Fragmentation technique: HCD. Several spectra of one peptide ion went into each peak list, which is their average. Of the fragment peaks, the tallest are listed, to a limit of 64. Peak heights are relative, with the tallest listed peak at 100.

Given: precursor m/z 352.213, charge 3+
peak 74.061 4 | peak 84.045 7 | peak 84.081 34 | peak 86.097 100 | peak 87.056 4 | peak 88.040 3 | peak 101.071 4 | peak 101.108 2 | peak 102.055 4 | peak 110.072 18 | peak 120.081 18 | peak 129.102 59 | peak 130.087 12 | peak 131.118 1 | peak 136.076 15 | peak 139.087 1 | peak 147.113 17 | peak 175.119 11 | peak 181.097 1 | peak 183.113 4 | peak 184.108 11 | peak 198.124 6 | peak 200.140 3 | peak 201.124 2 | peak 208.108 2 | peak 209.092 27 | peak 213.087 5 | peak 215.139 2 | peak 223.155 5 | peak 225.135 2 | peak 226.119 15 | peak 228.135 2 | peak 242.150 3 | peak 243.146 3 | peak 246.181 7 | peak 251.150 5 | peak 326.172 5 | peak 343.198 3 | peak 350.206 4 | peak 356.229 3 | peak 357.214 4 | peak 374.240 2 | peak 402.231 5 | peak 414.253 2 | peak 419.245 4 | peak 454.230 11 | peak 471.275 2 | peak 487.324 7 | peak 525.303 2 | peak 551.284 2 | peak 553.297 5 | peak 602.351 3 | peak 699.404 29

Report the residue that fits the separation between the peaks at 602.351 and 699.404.
Gap 97.053: proline (P), residue mass 97.053.

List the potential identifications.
{"LNKPDLQVK": "99%"}

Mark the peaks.
y1 at 147.11, y1^2 at 74.06, y2 at 246.18, y3 at 374.24, y4 at 487.32, y5 at 602.35, y6 at 699.40, y6^2 at 350.21, y7^2 at 414.25, y8^2 at 471.28, b2 at 228.14, b3 at 356.23, y1-18 at 129.10, y1-17 at 130.09, y3-17 at 357.21, b5-17 at 551.28, a2 at 200.14, int(PDL) at 326.17, int(PDLQ) at 454.23, int(PDLQV) at 553.30, imm Q-17 at 84.05, imm K-17 at 84.08, imm L/I at 86.10, imm N at 87.06, imm D at 88.04, imm Q at 101.07, imm K at 101.11

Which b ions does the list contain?
b2 and b3.

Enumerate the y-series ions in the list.
y1, y2, y3, y4, y5, y6, y7 and y8.

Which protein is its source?
Glutamate/aspartate import solute-binding protein (gltI, P37902), residues 81 to 89.